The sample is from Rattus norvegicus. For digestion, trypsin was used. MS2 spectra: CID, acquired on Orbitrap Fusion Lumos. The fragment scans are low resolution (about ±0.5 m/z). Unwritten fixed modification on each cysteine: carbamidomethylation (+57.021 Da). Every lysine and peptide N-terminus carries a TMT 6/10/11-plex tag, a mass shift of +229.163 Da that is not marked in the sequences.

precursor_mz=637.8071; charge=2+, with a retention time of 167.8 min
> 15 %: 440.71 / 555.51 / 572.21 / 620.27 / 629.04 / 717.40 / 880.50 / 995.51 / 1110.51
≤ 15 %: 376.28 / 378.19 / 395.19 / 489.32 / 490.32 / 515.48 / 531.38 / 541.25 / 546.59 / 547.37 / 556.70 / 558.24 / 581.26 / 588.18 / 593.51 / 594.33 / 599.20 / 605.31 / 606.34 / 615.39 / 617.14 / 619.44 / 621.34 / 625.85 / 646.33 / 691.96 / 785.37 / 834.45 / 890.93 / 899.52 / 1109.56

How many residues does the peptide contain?
The peptide is 9 residues long.

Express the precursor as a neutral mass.
Mass (neutral) 1273.600 Da, computed as (m/z − 1.00728) × 2.

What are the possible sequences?
1. TSIDAYDNF 99%

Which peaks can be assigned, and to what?
395.19 is y3; 558.24 is y4; 531.38 is b3; 646.33 is b4; 717.40 is b5; 880.50 is b6; 995.51 is b7; 1109.56 is b8; 378.19 is y3-NH3; 541.25 is y4-NH3; 629.04 is precursor-H2O++

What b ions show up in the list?
b3, b4, b5, b6, b7 and b8.